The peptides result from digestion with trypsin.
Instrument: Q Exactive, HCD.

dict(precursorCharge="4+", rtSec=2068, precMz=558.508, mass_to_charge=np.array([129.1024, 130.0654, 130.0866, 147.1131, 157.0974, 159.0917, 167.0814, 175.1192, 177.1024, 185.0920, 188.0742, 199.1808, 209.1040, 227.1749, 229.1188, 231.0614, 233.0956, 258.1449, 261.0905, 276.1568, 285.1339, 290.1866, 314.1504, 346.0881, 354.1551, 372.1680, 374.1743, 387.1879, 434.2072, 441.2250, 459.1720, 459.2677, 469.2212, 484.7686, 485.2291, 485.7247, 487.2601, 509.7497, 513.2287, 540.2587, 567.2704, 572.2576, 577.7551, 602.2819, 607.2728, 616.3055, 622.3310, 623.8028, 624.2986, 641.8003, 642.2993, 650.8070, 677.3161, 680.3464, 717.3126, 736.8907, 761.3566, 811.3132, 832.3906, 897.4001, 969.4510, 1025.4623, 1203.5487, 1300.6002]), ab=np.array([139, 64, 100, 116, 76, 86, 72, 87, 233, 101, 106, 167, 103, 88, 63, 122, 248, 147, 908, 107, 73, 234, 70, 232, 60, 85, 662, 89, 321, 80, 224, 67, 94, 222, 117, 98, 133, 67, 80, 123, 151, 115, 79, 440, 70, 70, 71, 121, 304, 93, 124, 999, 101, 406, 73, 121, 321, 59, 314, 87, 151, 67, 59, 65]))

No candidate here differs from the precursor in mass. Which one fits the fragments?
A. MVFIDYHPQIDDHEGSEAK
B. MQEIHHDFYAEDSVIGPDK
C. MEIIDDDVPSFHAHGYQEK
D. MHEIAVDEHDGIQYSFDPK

Select C (MEIIDDDVPSFHAHGYQEK). Count of matched b and y ions: 1 for A, 1 for B, 17 for C and 1 for D.

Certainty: near certain, 99%
Peak assignments: 147.1131 (y1) | 276.1568 (y2) | 567.2704 (y4) | 624.2986 (y5) | 761.3566 (y6) | 832.3906 (y7) | 969.4510 (y8) | 485.2291 (y8^2) | 1203.5487 (y10) | 1300.6002 (y11) | 650.8070 (y11^2) | 434.2072 (y11^3) | 261.0905 (b2) | 374.1743 (b3) | 487.2601 (b4) | 602.2819 (b5) | 717.3126 (b6) | 129.1024 (y1-H2O) | 130.0866 (y1-NH3) | 258.1449 (y2-H2O) | 387.1879 (y3-NH3) | 607.2728 (y5-NH3) | 641.8003 (y11-H2O^2) | 642.2993 (y11-NH3^2) | 233.0956 (a2) | 157.0974 (internal PS-CO) | 167.0814 (internal PS-H2O) | 185.0920 (internal PS) | 199.1808 (internal II-CO) | 209.1040 (internal HA) | 227.1749 (internal II) | 229.1188 (internal ID) | 231.0614 (internal DD) | 285.1339 (internal FH) | 346.0881 (internal DDD) | 354.1551 (internal SFH-H2O) | 372.1680 (internal SFH) | 459.1720 (internal IDDD) | 469.2212 (internal PSFH) | 540.2587 (internal PSFHA) | 677.3161 (internal PSFHAH)